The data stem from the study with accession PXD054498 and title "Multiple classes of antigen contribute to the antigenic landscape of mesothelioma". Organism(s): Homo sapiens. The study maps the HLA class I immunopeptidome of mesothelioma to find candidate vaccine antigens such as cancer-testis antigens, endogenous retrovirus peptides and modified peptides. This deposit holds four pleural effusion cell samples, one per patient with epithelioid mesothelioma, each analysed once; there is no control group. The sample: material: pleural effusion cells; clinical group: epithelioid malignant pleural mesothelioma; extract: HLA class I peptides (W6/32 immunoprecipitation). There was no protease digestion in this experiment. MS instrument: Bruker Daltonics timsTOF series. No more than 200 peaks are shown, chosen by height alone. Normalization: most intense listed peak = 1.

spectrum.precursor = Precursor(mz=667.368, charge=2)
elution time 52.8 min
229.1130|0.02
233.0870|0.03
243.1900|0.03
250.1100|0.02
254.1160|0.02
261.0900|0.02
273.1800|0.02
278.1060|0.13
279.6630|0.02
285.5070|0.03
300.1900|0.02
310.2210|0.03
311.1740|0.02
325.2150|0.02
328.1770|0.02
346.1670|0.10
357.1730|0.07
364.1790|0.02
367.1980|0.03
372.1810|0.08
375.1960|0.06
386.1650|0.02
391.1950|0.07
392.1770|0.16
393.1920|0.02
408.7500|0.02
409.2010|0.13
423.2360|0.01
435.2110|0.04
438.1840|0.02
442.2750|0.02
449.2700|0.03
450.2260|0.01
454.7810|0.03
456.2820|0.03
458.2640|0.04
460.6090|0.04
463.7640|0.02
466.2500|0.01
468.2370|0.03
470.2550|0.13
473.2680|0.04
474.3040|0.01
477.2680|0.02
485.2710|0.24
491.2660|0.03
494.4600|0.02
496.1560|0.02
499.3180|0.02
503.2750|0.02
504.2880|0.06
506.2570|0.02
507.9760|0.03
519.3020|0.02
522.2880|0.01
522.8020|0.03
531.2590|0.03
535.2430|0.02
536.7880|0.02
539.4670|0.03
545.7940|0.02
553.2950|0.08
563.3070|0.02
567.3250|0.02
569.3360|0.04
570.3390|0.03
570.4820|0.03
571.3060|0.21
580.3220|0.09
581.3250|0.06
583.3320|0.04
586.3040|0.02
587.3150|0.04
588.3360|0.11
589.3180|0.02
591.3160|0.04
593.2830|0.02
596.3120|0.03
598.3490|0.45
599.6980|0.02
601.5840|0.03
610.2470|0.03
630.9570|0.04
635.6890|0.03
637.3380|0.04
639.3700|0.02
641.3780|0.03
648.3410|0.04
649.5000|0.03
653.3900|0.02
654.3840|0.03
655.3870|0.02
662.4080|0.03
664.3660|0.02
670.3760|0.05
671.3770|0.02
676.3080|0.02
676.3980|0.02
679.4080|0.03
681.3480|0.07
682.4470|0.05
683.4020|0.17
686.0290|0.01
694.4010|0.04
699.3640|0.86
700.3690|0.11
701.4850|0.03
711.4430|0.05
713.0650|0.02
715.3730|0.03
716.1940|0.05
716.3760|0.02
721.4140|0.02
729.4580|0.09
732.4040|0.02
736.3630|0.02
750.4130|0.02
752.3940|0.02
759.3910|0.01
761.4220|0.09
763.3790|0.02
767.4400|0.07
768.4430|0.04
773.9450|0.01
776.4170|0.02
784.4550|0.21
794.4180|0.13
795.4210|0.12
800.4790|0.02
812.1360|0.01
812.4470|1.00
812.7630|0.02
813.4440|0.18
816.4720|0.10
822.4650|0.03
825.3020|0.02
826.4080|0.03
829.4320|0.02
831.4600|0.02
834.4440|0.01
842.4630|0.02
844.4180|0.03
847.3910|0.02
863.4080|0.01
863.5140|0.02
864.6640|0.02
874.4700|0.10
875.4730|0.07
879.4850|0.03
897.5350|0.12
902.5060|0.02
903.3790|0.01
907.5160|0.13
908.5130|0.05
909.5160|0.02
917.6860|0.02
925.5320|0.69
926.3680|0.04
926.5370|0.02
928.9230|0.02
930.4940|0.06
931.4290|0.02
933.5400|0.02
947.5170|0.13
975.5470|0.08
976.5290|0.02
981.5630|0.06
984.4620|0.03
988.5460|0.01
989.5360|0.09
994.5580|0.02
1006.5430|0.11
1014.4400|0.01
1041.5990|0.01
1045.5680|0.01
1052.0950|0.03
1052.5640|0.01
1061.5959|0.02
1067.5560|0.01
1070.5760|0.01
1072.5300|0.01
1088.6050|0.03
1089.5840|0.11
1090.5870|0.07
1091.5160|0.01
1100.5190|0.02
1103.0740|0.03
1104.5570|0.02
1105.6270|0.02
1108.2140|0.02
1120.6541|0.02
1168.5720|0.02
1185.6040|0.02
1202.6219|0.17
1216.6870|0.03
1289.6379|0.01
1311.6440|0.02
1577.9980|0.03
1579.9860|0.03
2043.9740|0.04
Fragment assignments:
y3+: 409.2010
y4+: 522.2880
y8+: 1006.5430
b3+: 328.1770
b4+: 456.2820
b5+: 571.3060
b6+: 699.3640
b7+: 812.4470
b8+: 925.5320
b9+: 1088.6050
b10+: 1202.6219
y2-NH3+: 229.1130
y3-H2O+: 391.1950
y3-NH3+: 392.1770
y8-H2O+: 988.5460
y8-NH3+: 989.5360
b5-H2O+: 553.2950
b6-H2O+: 681.3480
b7-H2O+: 794.4180
b8-H2O+: 907.5160
b9-H2O+: 1070.5760
b10-NH3+: 1185.6040
a3+: 300.1900
a6+: 671.3770
a7+: 784.4550
a8+: 897.5350
internal DQL: 357.1730
internal KDQ: 372.1810
internal TLKD: 458.2640
internal DQLI: 470.2550
internal LKDQ: 485.2710
b6+ isotope: 700.3690
b7-H2O+ isotope: 795.4210
b7+ isotope: 813.4440
b8-H2O+ isotope: 908.5130
b8-H2O+ 2nd isotope: 909.5160
b8+ isotope: 926.5370
Ranked matches:
1. (+42.01)-ATLKDQLIYNL (prob. 99%)
Molecular formula: C61H100N14O19
Monoisotopic mass: 1332.7289 Da
Intensity explained: 49%
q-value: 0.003
Species: Homo sapiens
Measured neutral mass: 1332.721 Da